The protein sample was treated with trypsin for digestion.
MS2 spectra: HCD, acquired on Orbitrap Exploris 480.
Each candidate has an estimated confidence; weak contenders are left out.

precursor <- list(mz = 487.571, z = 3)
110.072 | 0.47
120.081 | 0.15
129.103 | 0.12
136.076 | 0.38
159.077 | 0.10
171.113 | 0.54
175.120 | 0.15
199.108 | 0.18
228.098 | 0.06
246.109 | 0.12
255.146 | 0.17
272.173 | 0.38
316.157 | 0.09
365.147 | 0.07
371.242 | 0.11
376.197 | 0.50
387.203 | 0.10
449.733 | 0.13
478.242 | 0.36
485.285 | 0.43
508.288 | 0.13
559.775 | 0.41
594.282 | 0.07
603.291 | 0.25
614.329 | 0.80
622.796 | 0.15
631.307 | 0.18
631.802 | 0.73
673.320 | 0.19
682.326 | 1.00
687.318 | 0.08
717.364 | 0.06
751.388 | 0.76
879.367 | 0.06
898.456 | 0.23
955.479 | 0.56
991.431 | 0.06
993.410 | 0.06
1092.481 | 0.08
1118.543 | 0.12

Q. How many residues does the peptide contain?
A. The peptide has 13 residues.

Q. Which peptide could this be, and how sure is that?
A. PTGSYGFHENVPR
Est. probability: 99%
Other possibilities: none found

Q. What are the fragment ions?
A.
  110.072 imm(H)
  120.081 imm(F)
  136.076 imm(Y)
  159.077 int. TG
  171.113 a2
  175.120 y1
  199.108 b2
  228.098 int. TGS-18
  246.109 int. TGS
  255.146 y2-17
  272.173 y2
  365.147 int. GSYG
  371.242 y3
  376.197 y6^2
  449.733 y7^2
  478.242 y8^2
  485.285 y4
  559.775 y9^2
  594.282 y10-18^2
  603.291 y10^2
  614.329 y5
  622.796 y11-18^2
  631.802 y11^2
  673.320 y12-18^2
  682.326 y12^2
  751.388 y6
  898.456 y7
  955.479 y8
  1118.543 y9

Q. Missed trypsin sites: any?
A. None present.

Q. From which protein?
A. Peptidyl-prolyl cis-trans isomerase (ppiB-2, Q72AW7, Nitratidesulfovibrio vulgaris), residues 140 to 152.

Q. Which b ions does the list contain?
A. b2.